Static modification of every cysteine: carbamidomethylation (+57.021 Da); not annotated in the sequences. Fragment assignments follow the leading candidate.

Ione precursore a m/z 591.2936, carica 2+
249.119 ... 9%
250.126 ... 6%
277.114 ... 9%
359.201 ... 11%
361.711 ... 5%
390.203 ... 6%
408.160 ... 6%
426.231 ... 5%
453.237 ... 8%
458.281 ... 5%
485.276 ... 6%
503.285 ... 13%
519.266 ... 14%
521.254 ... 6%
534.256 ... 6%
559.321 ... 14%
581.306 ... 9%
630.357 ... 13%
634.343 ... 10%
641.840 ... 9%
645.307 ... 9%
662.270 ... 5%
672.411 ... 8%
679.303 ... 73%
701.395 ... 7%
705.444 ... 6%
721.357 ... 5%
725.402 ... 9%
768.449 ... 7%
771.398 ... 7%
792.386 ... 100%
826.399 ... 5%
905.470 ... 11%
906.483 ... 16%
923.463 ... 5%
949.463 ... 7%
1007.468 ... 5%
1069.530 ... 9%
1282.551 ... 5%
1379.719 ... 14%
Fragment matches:
519.266: y4
679.303: y5 +C
792.386: y6 +L
905.470: y7 +I
453.237: y7++
277.114: b2 +EF
390.203: b3 +I
503.285: b4 +L
1007.468: b8
662.270: y5-NH3
485.276: b4-H2O
645.307: b5-H2O
249.119: a2
Putative peptide: EFILCCLAR
Conf.: 99%
PTMs: only the fixed ones
Elemental formula: C51H84N14O14S2
Theoretical neutral mass: 1180.5733 Da
Mass error: -0.5 ppm
Intensity explained: 55%
Bonds covered: 5 of 8
Species: Homo sapiens
Measured neutral mass: 1180.573 Da
Residues the ladder does not order: E1-F2, C6-A8

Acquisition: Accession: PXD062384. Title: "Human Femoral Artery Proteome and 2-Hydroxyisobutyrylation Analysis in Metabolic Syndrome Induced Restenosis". The specimen is from Homo sapiens. Enzymatic digestion was performed using trypsin. Instrument = timsTOF Pro. The peak lists were processed by MaxQuant, which moves fragments of known charge to their 1+ m/z.